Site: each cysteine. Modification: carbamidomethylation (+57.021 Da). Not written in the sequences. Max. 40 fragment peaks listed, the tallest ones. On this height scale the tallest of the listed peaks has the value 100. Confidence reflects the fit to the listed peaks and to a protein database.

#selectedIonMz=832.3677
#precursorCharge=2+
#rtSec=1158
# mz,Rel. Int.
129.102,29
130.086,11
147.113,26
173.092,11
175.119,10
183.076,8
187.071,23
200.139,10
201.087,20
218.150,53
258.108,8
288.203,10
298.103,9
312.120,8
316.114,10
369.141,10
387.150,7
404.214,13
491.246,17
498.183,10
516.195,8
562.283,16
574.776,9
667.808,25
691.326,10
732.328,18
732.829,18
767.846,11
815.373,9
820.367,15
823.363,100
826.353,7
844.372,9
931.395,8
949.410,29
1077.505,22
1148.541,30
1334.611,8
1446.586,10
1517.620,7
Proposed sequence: EAEGEAKEEEASGEAK, secure
Mass error: -0.7 ppm; Intensity explained: 96%; Backbone bonds with an ion: 14 of 15; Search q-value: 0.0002; Protein: Failed axon connections protein (PLOB_00025530, A0ABN8NQE3); Taxon: Porites lobata; Precursor neutral mass: 1662.721 Da
Peaks accounted for: [(129.102, "y1-H2O"), (130.086, "y1-NH3"), (147.113, "y1"), (173.092, "a2"), (183.076, "b2-H2O"), (187.071, "internal-EG"), (200.139, "y2-H2O"), (201.087, "b2"), (218.150, "y2"), (258.108, "internal-AEG"), (298.103, "internal-EGE-H2O"), (312.120, "b3-H2O"), (316.114, "internal-EGE"), (369.141, "b4-H2O"), (387.150, "b4"), (404.214, "y4"), (491.246, "y5"), (498.183, "b5-H2O"), (516.195, "b5"), (562.283, "y6"), (574.776, "y11++"), (667.808, "y13++"), (691.326, "y7"), (732.328, "y14++"), (732.829, "y14++ iso1"), (767.846, "y15++"), (820.367, "y8"), (823.363, "prec-H2O++"), (826.353, "b8-H2O"), (844.372, "b8"), (931.395, "y9-H2O"), (949.410, "y9"), (1077.505, "y10"), (1148.541, "y11"), (1334.611, "y13"), (1446.586, "b14"), (1517.620, "b15")]

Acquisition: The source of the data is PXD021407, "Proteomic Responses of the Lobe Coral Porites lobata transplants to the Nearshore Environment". The sample analysed here came from Porites lobata. Recorded for this sample: material: coral fragment; extract: host S9 post-mitochondrial protein fraction, tryptic digest. Protease for the digest: trypsin. Fragmentation was carried out by HCD, with Q Exactive as the instrument.